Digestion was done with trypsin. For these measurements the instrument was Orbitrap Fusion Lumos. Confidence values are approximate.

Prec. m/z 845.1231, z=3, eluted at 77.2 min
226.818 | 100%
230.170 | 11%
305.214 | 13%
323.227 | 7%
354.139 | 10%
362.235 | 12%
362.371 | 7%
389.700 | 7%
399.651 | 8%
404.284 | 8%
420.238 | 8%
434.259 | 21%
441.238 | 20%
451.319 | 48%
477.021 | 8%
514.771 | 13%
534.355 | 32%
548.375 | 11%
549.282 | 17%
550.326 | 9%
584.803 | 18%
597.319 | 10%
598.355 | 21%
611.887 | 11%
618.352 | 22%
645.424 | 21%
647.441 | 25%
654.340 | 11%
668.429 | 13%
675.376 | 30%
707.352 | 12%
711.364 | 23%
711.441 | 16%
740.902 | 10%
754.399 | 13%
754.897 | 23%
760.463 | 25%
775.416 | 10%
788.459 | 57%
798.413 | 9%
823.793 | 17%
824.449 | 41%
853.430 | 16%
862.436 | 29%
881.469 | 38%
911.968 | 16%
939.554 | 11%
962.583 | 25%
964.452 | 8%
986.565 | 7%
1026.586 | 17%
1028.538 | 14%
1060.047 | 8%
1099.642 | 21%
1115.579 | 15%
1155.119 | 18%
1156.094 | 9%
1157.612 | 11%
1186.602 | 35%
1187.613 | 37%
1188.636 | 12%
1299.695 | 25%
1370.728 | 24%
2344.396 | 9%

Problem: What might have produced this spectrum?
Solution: [TMTpro]-EYGGLGFSALAHSEVIM[Oxidation]K[TMTpro] (confidence 0.99)

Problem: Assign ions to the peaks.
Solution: 305.21 is cleaved tag; 354.14 is internal HSE; 434.26 is b1; 451.32 is y1; 534.36 is y2-CH4SO; 597.32 is b2; 598.36 is y2; 647.44 is y3-CH4SO; 654.34 is b3; 711.36 is b4; 711.44 is y3; 754.40 is b12++; 754.90 is b12++ iso1; 823.79 is precursor-CH4SO+++; 824.45 is b5; 853.43 is b14-H2O++; 862.44 is b14++; 881.47 is b6; 911.97 is b15++; 939.55 is y5; 962.58 is y6-CH4SO; 1026.59 is y6; 1028.54 is b7; 1099.64 is y7-CH4SO; 1115.58 is b8; 1186.60 is b9; 1187.61 is b9 iso1; 1299.70 is b10; 1370.73 is b11

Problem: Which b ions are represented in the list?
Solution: b1, b2, b3, b4, b5, b6, b7, b8, b9, b10, b11, b12, b14 and b15.

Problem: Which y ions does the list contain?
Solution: y1, y2, y3, y5 and y6.

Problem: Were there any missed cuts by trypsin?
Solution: No site was missed.